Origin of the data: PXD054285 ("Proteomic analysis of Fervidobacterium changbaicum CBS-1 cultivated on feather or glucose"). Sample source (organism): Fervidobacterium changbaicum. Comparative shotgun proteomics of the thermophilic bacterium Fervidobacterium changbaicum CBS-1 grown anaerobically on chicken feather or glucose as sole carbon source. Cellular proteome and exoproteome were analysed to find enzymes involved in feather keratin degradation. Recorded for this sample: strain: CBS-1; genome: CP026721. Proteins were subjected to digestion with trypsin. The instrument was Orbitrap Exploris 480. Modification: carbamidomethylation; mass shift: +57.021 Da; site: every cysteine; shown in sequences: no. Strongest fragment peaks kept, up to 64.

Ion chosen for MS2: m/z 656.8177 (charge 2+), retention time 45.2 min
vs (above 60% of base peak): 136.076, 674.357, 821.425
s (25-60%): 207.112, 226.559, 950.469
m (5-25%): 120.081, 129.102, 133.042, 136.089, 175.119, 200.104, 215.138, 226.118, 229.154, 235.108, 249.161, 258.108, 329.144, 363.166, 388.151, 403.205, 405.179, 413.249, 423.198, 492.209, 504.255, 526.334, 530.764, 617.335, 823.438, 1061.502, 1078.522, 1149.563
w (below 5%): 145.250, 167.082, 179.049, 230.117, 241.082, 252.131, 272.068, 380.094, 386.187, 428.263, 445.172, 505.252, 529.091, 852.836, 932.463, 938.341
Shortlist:
  YAQEFGLTNNR (0.99)
Chemical formula: C57H85N17O19
Calculated monoisotopic mass: 1311.6208 Da
Precursor error: +0.1 ppm
Intensity explained: 73%
Backbone bonds with an ion: 9 of 10
Source protein: 4Fe-4S dicluster domain-containing protein (CBS1_01710, A0ABX5QQC3)
Protein positions: 111-121
Organism: Fervidobacterium changbaicum
Observed mass: 1311.621 Da
Peak assignments: 120.081 = immonium F, 136.076 = immonium Y, 175.119 = y1, 200.104 = int(AQ), 207.112 = a2, 215.138 = int(LT), 235.108 = b2, 258.108 = int(QE), 329.144 = int(AQE), 363.166 = b3, 403.205 = y3, 405.179 = int(QEF), 492.209 = b4, 504.255 = y4, 530.764 = y9-H2O^2, 617.335 = y5, 674.357 = y6, 821.425 = y7, 932.463 = y8-H2O, 950.469 = y8, 1061.502 = y9-NH3, 1078.522 = y9, 1149.563 = y10